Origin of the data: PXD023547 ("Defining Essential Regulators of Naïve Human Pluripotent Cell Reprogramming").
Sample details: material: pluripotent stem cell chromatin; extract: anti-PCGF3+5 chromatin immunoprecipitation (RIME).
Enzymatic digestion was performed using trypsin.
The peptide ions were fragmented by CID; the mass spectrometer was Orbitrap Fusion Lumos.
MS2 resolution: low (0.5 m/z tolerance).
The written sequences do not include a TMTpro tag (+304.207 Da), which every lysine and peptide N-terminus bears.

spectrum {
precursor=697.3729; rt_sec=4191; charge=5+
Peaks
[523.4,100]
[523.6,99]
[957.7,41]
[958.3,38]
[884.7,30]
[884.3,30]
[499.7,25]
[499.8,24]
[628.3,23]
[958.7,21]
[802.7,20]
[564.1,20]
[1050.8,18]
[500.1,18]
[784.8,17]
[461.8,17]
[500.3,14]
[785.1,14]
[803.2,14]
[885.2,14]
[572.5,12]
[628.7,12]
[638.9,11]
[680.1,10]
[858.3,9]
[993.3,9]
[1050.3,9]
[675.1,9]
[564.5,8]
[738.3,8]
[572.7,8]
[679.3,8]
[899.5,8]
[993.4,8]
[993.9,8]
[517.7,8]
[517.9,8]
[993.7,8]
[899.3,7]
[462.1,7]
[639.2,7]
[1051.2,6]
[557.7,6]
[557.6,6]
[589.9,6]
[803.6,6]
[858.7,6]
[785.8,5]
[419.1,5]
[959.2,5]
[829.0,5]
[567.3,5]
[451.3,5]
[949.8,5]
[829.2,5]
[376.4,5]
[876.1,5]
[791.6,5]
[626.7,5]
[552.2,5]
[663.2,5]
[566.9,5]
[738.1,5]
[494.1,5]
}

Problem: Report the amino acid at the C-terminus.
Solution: Arginine, R.

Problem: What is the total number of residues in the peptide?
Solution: 23 residues in total.

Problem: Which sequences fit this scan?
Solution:
- FNKEQQNAFYEILHLPNLNEEQR, probability 99%

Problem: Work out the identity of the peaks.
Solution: [(675.1, "y(5)"), (738.3, "y(12) 2+"), (803.2, "y(13) 2+"), (884.7, "y(14) 2+"), (957.7, "y(15) 2+"), (993.4, "y(16) 2+"), (1050.8, "y(17) 2+"), (499.8, "b(3) 2+"), (564.5, "b(4) 2+"), (785.1, "b(8) 2+")]